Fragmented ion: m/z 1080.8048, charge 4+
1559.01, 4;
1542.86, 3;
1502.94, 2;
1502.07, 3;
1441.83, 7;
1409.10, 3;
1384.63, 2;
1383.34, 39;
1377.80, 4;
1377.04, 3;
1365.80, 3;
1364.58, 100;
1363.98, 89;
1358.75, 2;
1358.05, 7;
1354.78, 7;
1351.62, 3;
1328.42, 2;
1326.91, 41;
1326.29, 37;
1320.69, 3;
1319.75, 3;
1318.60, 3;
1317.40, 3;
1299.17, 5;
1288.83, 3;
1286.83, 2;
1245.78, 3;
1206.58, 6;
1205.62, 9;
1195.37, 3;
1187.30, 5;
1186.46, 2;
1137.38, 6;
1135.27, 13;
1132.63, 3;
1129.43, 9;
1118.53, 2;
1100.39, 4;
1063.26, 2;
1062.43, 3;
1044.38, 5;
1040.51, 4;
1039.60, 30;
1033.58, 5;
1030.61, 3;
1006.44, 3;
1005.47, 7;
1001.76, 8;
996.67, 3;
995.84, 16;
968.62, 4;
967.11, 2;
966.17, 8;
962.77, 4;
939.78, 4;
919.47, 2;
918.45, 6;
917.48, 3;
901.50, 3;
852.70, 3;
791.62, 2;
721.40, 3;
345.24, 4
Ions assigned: {"y3": 345.24, "y8": 918.45, "y9": 1005.47, "y10": 1118.53, "y11": 1205.62, "y12": 1318.60, "b20++": 1286.83, "b24++": 1502.07, "b25+++": 1039.60, "b28+++": 1135.27, "b33+++": 1326.29, "b34+++": 1363.98, "b24-H2O+++": 995.84, "y8 isotope": 919.47, "y9 isotope": 1006.44, "y11 isotope": 1206.58, "y12 isotope": 1319.75}
Call: (tmtpro)-HVGDLGNVTADK(tmtpro)DGVADVSIEDSVISLSGDHC(triox)IIGR (very weak)
Observed mass: 4319.190 Da

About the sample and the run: Source organism: Homo sapiens. The sample: material: retina (macular punch inferior to fovea); mixed in multiplex: post-mortem interval 12 h and 18 h, 7 donors; fraction: high pH fraction 24% acetonitrile. The proteins were cleaved with trypsin. Measured on Orbitrap Eclipse (CID). Low-resolution MS/MS; allow 0.5 m/z on fragment masses.